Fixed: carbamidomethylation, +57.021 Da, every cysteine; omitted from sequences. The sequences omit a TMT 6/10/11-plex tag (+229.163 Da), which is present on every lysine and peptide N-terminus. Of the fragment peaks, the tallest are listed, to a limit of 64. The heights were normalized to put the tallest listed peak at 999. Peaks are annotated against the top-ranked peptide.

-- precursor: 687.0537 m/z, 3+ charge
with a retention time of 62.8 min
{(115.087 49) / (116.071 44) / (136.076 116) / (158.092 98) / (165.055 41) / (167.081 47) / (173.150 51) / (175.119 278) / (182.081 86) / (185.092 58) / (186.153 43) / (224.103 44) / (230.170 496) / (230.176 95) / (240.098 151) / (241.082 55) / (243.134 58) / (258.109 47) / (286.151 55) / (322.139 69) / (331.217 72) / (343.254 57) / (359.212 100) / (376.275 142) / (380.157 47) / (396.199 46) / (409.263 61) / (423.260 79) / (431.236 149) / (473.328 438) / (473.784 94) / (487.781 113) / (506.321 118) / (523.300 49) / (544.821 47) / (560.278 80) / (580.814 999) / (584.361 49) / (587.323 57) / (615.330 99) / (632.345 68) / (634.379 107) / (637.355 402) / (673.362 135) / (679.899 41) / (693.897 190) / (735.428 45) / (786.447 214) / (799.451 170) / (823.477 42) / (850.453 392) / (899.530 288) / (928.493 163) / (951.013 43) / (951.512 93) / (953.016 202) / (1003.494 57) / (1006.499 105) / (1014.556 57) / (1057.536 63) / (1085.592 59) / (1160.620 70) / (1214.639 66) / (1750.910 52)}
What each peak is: 158.092 [y1-NH3] | 175.119 [y1] | 230.170 [whole tag] | 240.098 [EQ-H2O internal] | 243.134 [LE internal] | 258.109 [EQ internal] | 286.151 [y2-NH3] | 331.217 [a1] | 359.212 [b1] | 423.260 [b3^2] | 431.236 [y3] | 487.781 [b4^2] | 523.300 [b5^2] | 560.278 [y4] | 580.814 [b6^2] | 637.355 [b7^2] | 673.362 [y5] | 693.897 [b8^2] | 786.447 [y6] | 899.530 [y7] | 1014.556 [y8] | 1085.592 [y9] | 1160.620 [b6] | 1214.639 [y10]
Best match: EKEEADLLLEQQR (very high)
Mass error: +1.5 ppm | Measured neutral mass: 2058.139 Da

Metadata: The sample was taken from Homo sapiens. Conditions of this sample: run type: fraction series; material: cells; fraction: 2. Digestion of the proteins employed trypsin. The instrument was Q Exactive HF, and the fragmentation method was HCD.